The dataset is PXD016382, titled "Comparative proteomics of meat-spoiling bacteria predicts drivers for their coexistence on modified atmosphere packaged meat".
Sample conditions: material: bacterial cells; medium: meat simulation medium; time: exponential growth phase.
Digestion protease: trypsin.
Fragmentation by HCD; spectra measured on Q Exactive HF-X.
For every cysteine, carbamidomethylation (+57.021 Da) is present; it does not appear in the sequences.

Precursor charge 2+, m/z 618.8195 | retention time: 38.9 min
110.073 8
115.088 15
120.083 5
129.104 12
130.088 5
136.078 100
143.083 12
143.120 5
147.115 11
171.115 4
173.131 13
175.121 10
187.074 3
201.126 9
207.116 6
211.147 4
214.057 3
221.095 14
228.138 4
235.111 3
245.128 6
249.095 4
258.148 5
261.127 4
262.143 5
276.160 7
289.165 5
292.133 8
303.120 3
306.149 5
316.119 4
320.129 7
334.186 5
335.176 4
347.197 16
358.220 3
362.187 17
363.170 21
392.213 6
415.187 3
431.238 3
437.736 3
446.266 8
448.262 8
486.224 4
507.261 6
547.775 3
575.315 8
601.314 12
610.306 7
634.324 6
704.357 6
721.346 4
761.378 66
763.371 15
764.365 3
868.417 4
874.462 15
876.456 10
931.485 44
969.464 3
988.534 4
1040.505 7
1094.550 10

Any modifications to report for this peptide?
Modifications to report: none.

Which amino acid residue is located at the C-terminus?
K (lysine).

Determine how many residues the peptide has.
The peptide has 12 residues.

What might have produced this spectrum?
AAYGIGEEVAEK
Assignment confidence: 0.99

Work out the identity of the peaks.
[(115.088, "a2"), (129.104, "y1-18"), (130.088, "y1-17"), (136.078, "Imm-Y"), (143.083, "b2"), (143.120, "GI-28 internal"), (147.115, "y1"), (171.115, "GI internal"), (187.074, "GE internal"), (207.116, "AY-28 internal"), (221.095, "YG internal"), (228.138, "GIG internal"), (235.111, "AY internal"), (258.148, "y2-18"), (276.160, "y2"), (292.133, "AYG internal"), (306.149, "b3"), (316.119, "GEE internal"), (335.176, "a4"), (347.197, "y3"), (363.170, "b4"), (415.187, "GEEV internal"), (437.736, "y8(2+)"), (446.266, "y4"), (547.775, "y10(2+)"), (575.315, "y5"), (610.306, "p-17(2+)"), (704.357, "y6"), (761.378, "y7"), (874.462, "y8"), (931.485, "y9"), (1094.550, "y10")]

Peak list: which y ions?
y1, y2, y3, y4, y5, y6, y7, y8, y9 and y10.

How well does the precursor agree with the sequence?
The calculated m/z equals 618.8090; accordingly, the error equals +17.0 ppm.

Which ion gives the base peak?
The ion observed at m/z 136.078 is Imm-Y. It represents the immonium ion of tyrosine.

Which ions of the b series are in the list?
b2, b3 and b4.